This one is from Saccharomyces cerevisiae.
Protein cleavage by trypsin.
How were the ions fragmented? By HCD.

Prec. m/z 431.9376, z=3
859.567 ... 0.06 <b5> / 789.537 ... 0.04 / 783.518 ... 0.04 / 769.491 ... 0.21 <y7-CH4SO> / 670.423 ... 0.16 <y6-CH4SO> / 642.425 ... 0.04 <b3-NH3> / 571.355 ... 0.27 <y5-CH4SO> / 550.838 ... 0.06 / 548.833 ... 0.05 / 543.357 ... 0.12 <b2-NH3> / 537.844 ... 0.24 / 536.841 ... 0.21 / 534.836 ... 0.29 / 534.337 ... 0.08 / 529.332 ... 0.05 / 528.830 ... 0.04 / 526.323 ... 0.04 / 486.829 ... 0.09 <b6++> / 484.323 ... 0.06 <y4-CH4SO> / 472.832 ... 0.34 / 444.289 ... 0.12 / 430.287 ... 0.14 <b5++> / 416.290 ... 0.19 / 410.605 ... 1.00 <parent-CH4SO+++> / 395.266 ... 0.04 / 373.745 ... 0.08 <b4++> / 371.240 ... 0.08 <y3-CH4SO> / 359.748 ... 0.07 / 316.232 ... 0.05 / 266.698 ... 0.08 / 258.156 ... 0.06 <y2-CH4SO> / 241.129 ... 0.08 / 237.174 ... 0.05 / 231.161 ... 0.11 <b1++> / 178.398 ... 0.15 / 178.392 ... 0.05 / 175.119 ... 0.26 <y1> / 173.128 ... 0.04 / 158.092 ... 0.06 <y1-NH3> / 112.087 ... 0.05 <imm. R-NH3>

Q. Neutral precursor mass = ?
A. In daltons, 1292.791, from (m/z − 1.00728) × 3.

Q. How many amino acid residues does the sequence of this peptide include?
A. The peptide is 8 residues long.

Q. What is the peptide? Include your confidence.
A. [TMTpro]-RVVSLIM[Oxidation]R - near certain